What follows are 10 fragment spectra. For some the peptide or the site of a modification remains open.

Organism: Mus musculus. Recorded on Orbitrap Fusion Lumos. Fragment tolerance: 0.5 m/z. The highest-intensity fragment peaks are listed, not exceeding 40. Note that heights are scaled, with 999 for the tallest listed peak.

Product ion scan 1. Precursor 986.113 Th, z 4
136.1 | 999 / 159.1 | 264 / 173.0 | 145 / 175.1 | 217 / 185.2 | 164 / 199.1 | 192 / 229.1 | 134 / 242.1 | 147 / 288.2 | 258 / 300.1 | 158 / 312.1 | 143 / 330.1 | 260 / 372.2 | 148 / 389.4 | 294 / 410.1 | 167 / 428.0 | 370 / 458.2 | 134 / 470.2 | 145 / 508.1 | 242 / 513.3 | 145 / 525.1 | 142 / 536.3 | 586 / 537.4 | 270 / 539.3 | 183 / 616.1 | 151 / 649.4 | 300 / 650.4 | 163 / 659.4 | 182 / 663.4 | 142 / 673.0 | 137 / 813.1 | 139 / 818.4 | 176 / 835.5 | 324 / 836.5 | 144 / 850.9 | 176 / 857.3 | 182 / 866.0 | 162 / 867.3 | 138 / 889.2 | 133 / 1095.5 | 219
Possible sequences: not identified

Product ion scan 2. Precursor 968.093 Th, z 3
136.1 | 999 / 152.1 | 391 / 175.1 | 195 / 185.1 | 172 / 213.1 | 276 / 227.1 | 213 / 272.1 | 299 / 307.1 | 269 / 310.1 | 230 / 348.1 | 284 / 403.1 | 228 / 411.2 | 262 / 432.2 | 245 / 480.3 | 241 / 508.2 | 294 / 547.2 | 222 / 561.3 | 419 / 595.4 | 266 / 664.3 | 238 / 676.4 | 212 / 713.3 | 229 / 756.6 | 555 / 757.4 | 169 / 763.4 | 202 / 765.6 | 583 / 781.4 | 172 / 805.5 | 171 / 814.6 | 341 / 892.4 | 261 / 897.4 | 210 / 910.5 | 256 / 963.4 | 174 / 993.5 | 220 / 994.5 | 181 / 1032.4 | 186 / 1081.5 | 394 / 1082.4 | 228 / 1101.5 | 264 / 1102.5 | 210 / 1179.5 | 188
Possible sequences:
1. SALVHSSVETYTPPDTSS(ph)ASEDEGSLR | low, 55%
2. SALVHSSVETYTPPDTS(ph)SASEDEGSLR | very low, 15%
3. SALVHSSVETYTPPDT(ph)SSASEDEGSLR | very low, 10%
4. SALVHSSVETYT(ph)PPDTSSASEDEGSLR | very low, 10%
These differ only in where the modification sits.
Fragment ions (best match): 175.1 is y1 | 432.2 is y4 | 561.3 is y5 | 676.4 is y6 | 805.5 is y7 | 403.1 is y7^2 | 892.4 is y8 | 963.4 is y9 | 814.6 is y15^2 | 272.1 is b3 | 508.2 is b5 | 595.4 is b6 | 781.4 is b8 | 910.5 is b9 | 1032.4 is y10-H3PO4 | 897.4 is y17-H3PO4^2 | 664.3 is b7-H2O | 763.4 is b8-H2O | 993.5 is b10-H2O | 480.3 is a5 | 765.6 is y15-H3PO4^2 or y14^2 | 136.1 is imm(Y)

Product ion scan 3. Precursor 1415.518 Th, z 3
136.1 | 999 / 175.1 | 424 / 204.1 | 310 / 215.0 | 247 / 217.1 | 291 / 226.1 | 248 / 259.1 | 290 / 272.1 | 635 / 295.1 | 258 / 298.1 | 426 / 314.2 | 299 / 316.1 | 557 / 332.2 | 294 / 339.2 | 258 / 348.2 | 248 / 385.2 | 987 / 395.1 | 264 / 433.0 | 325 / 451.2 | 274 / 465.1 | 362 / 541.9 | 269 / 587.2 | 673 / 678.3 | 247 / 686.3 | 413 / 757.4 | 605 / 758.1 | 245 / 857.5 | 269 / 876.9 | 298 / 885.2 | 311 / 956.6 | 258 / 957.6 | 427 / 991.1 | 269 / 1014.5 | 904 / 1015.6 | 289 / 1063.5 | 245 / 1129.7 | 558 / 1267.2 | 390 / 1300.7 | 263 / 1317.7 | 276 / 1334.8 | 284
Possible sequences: none found

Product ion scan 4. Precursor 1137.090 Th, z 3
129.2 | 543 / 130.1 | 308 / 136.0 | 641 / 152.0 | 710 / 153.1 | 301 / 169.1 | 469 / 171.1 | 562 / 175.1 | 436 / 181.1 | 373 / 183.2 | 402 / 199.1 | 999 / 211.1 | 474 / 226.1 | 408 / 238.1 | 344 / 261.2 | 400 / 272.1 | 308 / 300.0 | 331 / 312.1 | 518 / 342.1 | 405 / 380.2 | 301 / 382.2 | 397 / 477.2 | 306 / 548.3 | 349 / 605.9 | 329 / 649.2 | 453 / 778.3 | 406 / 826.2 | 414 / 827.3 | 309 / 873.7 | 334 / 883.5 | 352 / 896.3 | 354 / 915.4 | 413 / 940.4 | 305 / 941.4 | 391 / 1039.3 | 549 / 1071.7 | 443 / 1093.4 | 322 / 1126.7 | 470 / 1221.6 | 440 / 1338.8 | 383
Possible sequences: no peptide assigned

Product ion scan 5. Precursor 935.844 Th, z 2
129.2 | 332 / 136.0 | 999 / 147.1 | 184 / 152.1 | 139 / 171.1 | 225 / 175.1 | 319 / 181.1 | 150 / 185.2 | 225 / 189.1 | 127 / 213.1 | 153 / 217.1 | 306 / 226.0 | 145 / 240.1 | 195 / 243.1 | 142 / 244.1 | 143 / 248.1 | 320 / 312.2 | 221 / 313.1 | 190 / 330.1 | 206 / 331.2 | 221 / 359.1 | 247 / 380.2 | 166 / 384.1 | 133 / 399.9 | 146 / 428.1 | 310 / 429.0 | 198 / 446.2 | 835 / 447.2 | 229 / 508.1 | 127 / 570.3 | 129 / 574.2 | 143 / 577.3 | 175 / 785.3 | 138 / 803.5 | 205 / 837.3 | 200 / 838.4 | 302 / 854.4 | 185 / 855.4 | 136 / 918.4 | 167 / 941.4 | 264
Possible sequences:
1. SENSSTQS(ph)S(ph)PEMPTTK | very low, 25%
2. SENS(ph)STQSS(ph)PEMPTTK | very low, 20%
3. SENSS(ph)TQSS(ph)PEMPTTK | very low, 15%
4. SENSST(ph)QSS(ph)PEMPTTK | very low, 15%
5. other | very low, 25%
These differ only in where the modification sits.
Fragment ions (best match): 147.1 is y1 | 248.1 is y2 | 446.2 is y4 | 577.3 is y5 | 803.5 is y7 | 217.1 is b2 | 331.2 is b3 | 129.2 is y1-H2O | 189.1 is a2 | 447.2 is y4 isotope

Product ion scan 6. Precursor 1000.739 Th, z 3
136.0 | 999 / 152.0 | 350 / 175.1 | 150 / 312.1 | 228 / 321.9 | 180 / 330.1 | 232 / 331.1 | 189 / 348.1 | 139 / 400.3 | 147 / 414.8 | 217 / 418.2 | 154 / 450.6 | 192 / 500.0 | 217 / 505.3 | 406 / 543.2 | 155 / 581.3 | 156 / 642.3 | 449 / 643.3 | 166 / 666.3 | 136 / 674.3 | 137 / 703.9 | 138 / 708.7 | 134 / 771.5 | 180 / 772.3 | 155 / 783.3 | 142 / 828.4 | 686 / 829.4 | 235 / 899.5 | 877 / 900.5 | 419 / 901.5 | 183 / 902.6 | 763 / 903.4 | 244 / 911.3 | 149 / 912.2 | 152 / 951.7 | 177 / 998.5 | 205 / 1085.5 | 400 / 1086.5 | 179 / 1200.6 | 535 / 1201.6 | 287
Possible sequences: no confident match

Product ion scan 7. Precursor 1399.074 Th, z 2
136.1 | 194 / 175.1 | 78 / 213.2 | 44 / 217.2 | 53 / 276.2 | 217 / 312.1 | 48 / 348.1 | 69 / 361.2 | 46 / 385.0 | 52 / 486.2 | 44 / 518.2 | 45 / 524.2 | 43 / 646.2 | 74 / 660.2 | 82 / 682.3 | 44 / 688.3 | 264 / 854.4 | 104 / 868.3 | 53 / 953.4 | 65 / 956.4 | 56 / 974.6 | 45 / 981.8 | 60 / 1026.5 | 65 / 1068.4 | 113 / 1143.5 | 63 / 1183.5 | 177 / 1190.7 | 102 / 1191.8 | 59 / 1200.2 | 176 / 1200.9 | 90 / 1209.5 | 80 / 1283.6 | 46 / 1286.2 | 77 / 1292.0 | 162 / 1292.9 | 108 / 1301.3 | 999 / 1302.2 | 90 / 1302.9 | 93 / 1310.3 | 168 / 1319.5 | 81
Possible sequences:
1. SDISERPS(ph)VDDVESETGS(ph)TGALETR | very low, 35%
2. SDISERPS(ph)VDDVESETGST(ph)GALETR | very low, 25%
3. SDISERPS(ph)VDDVESET(ph)GSTGALETR | very low, 10%
4. SDISERPS(ph)VDDVES(ph)ETGSTGALETR | very low, 10%
5. other | very low, 20%
These differ only in where the modification sits.
Fragment ions (best match): 276.2 is y2 | 518.2 is y4 | 646.2 is y6 | 688.3 is b6 | 974.6 is y10-H3PO4 | 1190.7 is y12-H3PO4 | 1319.5 is y13-H3PO4 | 385.0 is b4-H2O | 854.4 is b8-H3PO4 | 1068.4 is b10-H3PO4 | 660.2 is a6 or y13-H3PO4^2 | 1183.5 is b11-H3PO4 or y11-H2O | 1191.8 is y12-H3PO4 isotope

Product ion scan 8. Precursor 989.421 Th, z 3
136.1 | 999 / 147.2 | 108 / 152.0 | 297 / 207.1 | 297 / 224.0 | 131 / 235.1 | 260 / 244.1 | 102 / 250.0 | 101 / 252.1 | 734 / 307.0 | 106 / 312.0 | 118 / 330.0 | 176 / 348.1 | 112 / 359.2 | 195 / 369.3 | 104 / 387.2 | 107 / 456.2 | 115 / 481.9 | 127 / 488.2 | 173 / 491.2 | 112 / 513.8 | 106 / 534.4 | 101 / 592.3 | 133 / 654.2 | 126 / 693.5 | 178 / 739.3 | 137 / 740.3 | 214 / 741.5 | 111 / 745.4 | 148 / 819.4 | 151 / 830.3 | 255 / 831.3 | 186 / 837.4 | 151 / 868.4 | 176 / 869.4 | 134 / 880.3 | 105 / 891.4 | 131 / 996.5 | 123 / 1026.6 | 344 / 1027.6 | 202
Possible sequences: no peptide assigned

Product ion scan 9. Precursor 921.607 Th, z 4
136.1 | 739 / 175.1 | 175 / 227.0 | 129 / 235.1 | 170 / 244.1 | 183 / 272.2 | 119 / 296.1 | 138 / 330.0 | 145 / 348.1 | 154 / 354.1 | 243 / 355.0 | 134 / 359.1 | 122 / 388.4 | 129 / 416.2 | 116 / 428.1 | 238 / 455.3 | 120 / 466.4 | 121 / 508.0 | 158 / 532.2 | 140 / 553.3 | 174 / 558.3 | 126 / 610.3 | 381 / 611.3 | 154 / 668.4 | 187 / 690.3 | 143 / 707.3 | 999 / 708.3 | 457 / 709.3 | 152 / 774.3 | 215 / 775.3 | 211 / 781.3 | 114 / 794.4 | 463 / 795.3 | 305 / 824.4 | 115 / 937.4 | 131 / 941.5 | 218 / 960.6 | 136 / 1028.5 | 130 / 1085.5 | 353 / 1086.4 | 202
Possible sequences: none found

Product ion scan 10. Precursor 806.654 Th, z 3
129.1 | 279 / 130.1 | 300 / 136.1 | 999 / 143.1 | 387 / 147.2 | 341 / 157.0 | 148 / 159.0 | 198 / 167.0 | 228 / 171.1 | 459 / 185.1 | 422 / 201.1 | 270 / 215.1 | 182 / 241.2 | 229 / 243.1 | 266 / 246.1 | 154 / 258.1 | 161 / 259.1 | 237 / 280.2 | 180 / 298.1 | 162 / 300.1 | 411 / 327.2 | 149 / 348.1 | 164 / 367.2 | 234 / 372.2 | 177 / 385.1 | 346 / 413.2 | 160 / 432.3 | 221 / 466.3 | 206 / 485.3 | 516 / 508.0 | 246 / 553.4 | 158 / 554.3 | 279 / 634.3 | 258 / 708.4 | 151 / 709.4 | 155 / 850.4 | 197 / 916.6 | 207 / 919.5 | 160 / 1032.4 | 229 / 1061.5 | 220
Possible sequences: no peptide assigned